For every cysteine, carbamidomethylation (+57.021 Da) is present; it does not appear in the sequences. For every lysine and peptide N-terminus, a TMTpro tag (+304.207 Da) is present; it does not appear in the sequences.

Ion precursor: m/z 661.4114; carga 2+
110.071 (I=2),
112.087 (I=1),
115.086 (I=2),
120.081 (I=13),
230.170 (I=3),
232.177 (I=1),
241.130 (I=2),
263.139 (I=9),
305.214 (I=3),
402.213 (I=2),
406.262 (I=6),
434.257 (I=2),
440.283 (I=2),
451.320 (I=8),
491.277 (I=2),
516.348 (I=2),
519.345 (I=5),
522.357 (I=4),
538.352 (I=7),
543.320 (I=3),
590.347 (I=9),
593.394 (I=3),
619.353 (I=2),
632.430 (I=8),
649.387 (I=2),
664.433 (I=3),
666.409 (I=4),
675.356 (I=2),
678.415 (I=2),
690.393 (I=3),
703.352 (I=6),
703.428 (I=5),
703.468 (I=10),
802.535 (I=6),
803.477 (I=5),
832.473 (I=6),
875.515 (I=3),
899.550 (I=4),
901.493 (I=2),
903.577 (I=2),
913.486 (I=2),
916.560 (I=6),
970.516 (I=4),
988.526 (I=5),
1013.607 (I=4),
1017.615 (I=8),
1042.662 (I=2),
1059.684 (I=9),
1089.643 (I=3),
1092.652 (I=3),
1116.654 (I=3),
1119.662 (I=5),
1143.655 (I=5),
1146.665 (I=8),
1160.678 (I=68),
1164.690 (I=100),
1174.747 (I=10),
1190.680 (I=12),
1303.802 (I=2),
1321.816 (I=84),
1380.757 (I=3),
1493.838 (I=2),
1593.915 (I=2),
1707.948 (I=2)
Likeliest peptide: TILAVTRPF, 50% or TLLAVTRPF, 50%
Fragment ions (first sequence):
precursor: 1321.816
F immonium: 120.081
b4: 703.468
b7: 1059.684
y2: 263.139
b3: 632.430
y8: 916.560
b1: 406.262
b5: 802.535
y7: 803.477
b2: 519.345
y6: 690.393
intact tag: 305.214
b6: 903.577
y5: 619.353
y3-NH3: 402.213
b7-NH3: 1042.662
R-NH3 immonium: 112.087

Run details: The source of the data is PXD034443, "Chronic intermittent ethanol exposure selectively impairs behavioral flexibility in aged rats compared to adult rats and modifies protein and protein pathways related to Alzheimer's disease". The sample originates from Rattus norvegicus. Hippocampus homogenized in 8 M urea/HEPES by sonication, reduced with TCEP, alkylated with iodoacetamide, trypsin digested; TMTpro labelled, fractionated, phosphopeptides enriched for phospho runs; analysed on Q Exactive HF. Recorded for this sample: material: hippocampus; time: aged (70 weeks old at start); tmt mix: ethanol gavage and water gavage rats; fraction: 20. The proteins had been digested by trypsin. The mass spectrometer was Q Exactive HF.